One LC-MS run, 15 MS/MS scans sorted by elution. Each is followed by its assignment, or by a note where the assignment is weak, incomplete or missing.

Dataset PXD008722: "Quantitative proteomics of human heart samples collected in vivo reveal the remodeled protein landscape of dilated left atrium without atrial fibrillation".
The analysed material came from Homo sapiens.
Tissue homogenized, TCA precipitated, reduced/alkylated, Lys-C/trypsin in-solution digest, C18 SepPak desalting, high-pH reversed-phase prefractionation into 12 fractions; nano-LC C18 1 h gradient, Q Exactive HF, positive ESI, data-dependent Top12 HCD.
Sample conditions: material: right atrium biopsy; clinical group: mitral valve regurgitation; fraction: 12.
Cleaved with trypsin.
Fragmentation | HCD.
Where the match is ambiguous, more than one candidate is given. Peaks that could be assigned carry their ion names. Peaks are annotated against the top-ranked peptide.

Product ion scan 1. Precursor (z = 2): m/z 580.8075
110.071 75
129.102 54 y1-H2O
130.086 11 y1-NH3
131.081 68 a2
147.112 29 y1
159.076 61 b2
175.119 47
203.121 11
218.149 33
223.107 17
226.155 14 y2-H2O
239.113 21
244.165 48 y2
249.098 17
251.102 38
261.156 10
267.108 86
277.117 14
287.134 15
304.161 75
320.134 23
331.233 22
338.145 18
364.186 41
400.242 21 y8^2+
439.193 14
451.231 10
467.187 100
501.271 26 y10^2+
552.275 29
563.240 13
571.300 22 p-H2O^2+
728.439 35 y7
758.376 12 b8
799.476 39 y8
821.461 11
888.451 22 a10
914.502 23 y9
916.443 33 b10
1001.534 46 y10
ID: SASDAGIRGTPK as its M+1 isotope (confidence 0.99)
Order not shown by the fragments: S1-A2, G6-R8, G9-T10

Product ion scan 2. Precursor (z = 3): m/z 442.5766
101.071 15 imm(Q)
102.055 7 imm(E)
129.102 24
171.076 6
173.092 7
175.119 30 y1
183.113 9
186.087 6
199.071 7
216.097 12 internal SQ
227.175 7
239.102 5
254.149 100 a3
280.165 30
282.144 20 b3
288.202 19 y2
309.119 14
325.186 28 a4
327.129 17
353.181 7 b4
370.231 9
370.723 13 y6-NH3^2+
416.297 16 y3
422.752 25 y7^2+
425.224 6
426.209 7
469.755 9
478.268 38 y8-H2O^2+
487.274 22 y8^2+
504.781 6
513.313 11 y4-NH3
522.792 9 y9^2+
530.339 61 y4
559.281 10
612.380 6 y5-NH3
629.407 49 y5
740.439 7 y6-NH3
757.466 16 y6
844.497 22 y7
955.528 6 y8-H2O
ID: AD[Dehydrated]IAESQVNKLR (confidence 0.85)
Order not shown by the fragments: A1-I3

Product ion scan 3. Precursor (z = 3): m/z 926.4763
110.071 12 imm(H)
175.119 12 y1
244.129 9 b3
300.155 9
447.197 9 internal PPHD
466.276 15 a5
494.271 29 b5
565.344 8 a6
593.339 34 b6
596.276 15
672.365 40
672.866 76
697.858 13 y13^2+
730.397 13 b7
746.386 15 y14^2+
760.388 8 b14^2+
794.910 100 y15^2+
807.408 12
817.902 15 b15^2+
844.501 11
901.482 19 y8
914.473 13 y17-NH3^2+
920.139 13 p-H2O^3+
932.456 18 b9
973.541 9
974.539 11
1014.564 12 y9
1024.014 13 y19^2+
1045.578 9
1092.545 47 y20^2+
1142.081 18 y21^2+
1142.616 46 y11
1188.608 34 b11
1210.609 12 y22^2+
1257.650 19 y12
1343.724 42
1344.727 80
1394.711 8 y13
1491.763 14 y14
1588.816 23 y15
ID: AATLHVHSDQKPPHDGALGSQQNLVR as its M+1 isotope (confidence 0.99)
Order not shown by the fragments: A1-T3, S8-D9, Q10-K11, G16-A17, G19-V25

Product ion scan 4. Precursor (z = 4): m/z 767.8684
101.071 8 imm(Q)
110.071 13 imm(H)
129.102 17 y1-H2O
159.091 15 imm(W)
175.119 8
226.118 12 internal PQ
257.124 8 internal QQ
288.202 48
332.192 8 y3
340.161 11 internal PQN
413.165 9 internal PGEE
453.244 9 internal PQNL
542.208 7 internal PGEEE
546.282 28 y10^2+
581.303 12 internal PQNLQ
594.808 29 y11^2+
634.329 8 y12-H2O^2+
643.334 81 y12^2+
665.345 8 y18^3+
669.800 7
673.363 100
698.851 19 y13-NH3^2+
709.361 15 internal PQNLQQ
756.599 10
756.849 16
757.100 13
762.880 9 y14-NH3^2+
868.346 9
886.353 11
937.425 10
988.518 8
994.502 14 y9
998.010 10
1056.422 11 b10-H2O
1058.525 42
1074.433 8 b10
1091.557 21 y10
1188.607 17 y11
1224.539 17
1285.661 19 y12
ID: TSPGEEEGTWPQNLQQPPPPGQHKDGQK as its M+1 isotope (confidence 0.60)

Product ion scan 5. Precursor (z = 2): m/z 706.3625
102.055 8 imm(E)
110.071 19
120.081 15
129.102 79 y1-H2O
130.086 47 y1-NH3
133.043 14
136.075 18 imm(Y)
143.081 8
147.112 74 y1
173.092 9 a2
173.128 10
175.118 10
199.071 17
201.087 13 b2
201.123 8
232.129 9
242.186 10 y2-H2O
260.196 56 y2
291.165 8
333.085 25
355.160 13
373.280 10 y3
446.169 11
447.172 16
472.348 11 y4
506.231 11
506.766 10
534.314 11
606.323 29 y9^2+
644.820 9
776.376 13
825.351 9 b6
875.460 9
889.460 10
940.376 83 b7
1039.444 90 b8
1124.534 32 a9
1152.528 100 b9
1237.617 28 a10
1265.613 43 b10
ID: AEW[Trp->Kynurenin]YRDDVLLK (confidence 0.85)
Order not shown by the fragments: A1-E2, W3-D6

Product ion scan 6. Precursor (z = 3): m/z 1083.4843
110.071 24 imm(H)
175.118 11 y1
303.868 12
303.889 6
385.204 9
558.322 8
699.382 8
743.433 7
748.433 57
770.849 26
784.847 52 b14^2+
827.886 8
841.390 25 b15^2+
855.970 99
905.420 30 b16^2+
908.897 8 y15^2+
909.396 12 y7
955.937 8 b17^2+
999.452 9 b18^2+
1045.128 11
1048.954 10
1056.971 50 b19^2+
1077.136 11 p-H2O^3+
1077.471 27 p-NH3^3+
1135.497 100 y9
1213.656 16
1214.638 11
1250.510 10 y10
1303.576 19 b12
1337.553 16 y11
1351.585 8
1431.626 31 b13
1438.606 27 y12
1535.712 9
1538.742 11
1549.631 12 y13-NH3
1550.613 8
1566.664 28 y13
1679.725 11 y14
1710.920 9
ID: DSSASVDNRELEQHIQTSDPENFQSEER as its M+1 isotope (confidence 0.90)
Order not shown by the fragments: D1-E12, P20-E21, N22-E27

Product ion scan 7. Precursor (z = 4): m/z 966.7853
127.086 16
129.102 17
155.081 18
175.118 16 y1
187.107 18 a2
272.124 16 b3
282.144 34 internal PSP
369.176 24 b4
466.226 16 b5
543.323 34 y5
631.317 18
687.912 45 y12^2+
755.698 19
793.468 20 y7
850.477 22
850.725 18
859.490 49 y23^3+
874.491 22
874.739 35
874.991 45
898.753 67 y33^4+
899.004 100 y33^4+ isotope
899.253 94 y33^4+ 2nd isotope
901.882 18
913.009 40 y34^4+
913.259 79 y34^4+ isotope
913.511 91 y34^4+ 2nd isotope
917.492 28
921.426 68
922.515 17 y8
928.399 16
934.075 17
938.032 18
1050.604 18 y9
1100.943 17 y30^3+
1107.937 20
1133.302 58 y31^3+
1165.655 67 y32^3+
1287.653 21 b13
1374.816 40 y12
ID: DVGPPPPVSKPSEPRPSPEPQISIPVKKEHIPGTLR as its M+1 isotope (confidence 0.90)
Order not shown by the fragments: D1-V2, P7-E13, P14-I24, P25-K27, H30-I31, P32-L35

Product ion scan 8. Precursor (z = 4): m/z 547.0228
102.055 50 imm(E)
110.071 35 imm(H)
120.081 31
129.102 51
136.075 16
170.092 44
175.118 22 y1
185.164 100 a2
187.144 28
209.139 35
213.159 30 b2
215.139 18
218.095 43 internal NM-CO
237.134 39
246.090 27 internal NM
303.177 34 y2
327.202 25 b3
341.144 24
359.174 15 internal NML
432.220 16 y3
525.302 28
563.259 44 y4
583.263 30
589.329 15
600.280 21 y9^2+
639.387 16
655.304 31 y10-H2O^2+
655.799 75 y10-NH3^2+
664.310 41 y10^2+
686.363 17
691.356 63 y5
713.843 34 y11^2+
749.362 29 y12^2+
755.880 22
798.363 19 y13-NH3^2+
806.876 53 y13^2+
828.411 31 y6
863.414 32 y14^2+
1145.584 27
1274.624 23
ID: LVNMLDAVQENQHKMEQR as its M+2 isotope (confidence 0.99)
Order not shown by the fragments: L1-V2, E10-Q12

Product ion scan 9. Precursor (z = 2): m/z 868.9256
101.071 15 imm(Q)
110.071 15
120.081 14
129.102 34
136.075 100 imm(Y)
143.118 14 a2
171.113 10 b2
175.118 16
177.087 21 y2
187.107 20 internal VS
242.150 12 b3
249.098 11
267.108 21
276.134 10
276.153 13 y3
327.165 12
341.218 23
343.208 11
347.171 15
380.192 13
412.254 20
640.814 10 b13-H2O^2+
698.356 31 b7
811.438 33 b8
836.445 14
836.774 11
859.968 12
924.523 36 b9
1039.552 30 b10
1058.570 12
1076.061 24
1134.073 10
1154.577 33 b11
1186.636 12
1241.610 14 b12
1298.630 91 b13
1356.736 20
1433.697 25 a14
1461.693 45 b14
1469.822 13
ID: GIAGRQDILDDSGYVSA (confidence 0.99)
Order not shown by the fragments: G1-I2, G4-D7, S16-A17

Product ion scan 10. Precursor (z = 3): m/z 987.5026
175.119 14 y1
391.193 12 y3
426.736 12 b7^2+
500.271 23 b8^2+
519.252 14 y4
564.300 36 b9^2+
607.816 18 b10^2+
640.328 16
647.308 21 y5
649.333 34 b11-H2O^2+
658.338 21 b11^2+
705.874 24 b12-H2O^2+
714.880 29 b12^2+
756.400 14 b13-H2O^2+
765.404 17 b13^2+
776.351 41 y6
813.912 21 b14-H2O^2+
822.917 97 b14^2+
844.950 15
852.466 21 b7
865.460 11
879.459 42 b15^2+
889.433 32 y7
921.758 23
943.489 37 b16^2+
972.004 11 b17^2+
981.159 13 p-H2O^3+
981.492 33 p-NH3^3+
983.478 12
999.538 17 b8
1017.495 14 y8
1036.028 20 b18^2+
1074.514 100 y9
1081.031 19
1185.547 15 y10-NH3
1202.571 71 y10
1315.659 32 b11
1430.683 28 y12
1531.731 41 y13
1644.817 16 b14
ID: RKEITSHFQSTLTDIQGQIEQQSER as its M+1 isotope (confidence 0.99)
Order not shown by the fragments: R1-H7, S23-E24

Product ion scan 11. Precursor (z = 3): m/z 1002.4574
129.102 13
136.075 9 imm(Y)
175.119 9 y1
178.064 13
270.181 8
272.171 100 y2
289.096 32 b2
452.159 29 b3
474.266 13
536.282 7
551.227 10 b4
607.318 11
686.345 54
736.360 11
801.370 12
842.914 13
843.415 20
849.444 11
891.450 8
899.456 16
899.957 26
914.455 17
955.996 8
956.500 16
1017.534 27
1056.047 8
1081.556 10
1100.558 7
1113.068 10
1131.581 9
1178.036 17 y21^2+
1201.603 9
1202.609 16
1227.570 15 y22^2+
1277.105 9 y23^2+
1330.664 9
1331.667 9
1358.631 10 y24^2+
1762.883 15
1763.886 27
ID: C[Carbamidomethyl]QYVVTC[Carbamidomethyl]AGLYSDRISELSGC[Carbamidomethyl]TPDPR as its M+1 isotope (confidence 0.60)

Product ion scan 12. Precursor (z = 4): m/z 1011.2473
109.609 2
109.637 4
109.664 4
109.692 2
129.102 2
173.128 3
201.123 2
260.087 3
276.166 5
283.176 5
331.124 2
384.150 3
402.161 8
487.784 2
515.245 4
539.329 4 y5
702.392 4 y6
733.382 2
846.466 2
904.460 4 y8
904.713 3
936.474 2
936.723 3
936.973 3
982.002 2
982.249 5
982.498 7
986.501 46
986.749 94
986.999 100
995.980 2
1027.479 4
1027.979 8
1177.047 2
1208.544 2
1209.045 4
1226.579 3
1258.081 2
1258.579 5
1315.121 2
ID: LEDGPKFLKSGDAAIVDM[Oxidation]VPGKPMC[Carbamidomethyl]VESFSDYPPLGR as its M+3 isotope (confidence 0.30); alternatively LEDGPKFLKSGDAAIVDMVPGKPM[Oxidation]C[Carbamidomethyl]VESFSDYPPLGR as its M+3 isotope (confidence 0.20); alternatively LEDGPKFLKSGDAAIVDMVP[Oxidation]GKPMC[Carbamidomethyl]VESFSDYPPLGR as its M+3 isotope (confidence 0.05)
The fragments leave the site open.

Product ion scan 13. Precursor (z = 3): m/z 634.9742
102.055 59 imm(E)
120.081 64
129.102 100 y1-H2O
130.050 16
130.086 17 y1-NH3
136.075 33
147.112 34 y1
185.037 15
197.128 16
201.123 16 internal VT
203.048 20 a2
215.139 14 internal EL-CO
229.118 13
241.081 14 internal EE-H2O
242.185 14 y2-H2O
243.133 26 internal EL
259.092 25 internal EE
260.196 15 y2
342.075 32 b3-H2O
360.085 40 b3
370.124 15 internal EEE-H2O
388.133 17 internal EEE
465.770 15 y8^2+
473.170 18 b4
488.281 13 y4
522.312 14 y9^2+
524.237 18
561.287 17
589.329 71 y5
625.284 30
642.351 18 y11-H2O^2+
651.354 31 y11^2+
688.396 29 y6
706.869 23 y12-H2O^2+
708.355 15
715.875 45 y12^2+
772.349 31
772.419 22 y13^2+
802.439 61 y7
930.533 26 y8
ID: C[Pyro-carbamidomethyl]SELEEELKNVTNNLK (confidence 0.70)

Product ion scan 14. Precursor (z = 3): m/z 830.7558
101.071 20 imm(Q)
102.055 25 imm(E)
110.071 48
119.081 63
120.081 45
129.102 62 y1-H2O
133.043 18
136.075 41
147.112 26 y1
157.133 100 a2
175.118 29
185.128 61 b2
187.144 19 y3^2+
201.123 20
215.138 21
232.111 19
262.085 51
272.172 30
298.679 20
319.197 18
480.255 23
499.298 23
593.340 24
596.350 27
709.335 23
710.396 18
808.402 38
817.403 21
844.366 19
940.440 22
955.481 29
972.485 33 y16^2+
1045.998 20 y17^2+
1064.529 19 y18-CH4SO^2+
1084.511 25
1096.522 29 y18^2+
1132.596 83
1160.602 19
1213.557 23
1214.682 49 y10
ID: AILTM[Oxidation]DEQEDLPKDMLEQLLK as its M+1 isotope (confidence 0.90)
Order not shown by the fragments: A1-I2, D6-L11, P12-Q18

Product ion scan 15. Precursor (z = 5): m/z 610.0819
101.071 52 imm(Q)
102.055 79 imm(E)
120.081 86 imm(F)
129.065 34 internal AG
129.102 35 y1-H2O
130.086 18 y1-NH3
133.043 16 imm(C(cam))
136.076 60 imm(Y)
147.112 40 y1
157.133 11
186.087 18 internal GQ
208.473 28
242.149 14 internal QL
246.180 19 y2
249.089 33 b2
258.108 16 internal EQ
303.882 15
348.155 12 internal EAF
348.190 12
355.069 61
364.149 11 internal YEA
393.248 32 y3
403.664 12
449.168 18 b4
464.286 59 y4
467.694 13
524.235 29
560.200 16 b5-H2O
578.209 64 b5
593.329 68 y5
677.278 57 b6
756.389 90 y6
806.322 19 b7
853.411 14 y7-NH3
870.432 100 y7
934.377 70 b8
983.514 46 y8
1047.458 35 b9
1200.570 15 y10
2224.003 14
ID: M[Oxidation]TEAEVEQLLAGQEDANGC[Carbamidomethyl]INYEAFVK as its M+1 isotope (confidence 0.95)
Order not shown by the fragments: M1-T2, E3-A4, L10-N17, G18-C19